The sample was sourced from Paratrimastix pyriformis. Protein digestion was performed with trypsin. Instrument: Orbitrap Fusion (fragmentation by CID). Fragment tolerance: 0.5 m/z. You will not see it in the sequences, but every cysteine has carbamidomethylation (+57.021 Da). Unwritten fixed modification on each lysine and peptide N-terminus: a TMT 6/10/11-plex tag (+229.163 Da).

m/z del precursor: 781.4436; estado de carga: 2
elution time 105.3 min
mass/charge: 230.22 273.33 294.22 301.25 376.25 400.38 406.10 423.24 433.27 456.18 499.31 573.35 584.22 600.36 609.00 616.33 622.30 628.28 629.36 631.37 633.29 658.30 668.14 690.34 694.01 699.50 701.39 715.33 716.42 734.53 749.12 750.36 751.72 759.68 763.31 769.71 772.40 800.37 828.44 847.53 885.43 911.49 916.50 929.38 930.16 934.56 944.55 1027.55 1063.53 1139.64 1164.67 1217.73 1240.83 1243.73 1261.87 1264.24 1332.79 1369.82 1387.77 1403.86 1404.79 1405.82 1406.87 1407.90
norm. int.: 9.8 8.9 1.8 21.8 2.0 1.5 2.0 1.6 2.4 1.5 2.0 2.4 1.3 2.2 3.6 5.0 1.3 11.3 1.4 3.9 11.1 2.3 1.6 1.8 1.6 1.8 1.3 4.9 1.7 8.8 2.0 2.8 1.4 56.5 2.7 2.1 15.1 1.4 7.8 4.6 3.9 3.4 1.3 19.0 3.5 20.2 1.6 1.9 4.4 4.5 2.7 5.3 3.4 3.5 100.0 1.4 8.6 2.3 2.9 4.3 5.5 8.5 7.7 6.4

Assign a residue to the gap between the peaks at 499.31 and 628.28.
Observed 128.97, residue mass 129.04, matched to glutamate (E).

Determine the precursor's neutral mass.
It is 1560.873 Da, since (m/z − 1.00728) × 2 gives that value.

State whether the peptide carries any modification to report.
No, there is none to report.

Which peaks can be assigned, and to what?
1261.87 is y11, 301.25 is b1, 934.56 is y8, 929.38 is b7, 772.40 is p-H2O^2+, 628.28 is b4, 633.29 is y5, 273.33 is a1, 734.53 is y6, 828.44 is b6, 616.33 is y5-NH3, 715.33 is b5, 847.53 is y7, 1139.64 is b9, 1063.53 is y9, 631.37 is y11^2+, 1243.73 is y11-H2O, 1240.83 is b10, 911.49 is b7-H2O, 1387.77 is b11, 1164.67 is y10, 1369.82 is b11-H2O, 600.36 is a4, 499.31 is b3, 423.24 is y3, 629.36 is b4 isotope

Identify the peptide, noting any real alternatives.
APTESLTPLTFR
Conf.: 0.99

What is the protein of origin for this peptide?
Uncharacterized protein (PAPYR_1209, A0ABQ8USE7), residues 35 to 46.

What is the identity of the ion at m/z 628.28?
Identity of m/z 628.28: b4 - the first 4 residues (APTE), charge 1+.